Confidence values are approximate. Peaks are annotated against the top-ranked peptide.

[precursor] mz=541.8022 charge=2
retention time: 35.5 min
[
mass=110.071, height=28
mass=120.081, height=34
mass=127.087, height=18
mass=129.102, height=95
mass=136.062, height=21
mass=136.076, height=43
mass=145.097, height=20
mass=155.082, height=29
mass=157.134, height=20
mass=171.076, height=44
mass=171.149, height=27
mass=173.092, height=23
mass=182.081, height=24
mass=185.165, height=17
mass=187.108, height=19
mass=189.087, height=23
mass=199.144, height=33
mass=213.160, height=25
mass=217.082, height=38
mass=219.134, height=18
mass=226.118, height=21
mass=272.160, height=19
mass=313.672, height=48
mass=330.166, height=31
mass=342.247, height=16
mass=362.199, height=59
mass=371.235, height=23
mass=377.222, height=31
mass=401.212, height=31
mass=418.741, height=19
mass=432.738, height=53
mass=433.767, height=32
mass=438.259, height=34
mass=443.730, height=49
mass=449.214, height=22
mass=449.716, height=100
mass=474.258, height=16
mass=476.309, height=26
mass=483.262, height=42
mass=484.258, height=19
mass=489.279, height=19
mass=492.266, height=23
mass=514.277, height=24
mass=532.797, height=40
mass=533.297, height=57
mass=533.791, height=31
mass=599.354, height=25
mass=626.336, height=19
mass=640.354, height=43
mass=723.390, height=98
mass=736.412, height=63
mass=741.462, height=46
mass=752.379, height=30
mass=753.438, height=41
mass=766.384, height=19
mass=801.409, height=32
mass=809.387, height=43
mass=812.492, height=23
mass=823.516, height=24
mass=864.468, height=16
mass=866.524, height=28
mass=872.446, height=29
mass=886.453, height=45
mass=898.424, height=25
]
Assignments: 110.071 (imm H), 189.087 (a2), 217.082 (b2), 219.134 (y2), 330.166 (b3), 377.222 (y6++), 432.738 (b7++), 433.767 (y7++), 474.258 (b8-H2O++), 483.262 (b8++), 484.258 (y4), 532.797 (parent-H2O++), 599.354 (b5), 640.354 (y5), 736.412 (b6), 753.438 (y6), 864.468 (b7), 866.524 (y7)
Top hit: TDLIRHQTV - near certain, 99%
Modifications: none | Formula: C46H79N15O15 | Theoretical neutral mass: 1081.5880 Da | Precursor error: +1.7 ppm | Matched intensity: 27% | Taxon: Homo sapiens | Order not shown by the fragments: T1-D2

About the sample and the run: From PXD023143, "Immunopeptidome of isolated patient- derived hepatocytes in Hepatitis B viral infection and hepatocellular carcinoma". The analysed material came from Homo sapiens. Recorded for this sample: extract: HLA-I bound peptides (immunoprecipitation). Data were acquired on peptides that had not been treated with a protease. The instrument in this experiment was Orbitrap Fusion Lumos; ions were fragmented by HCD.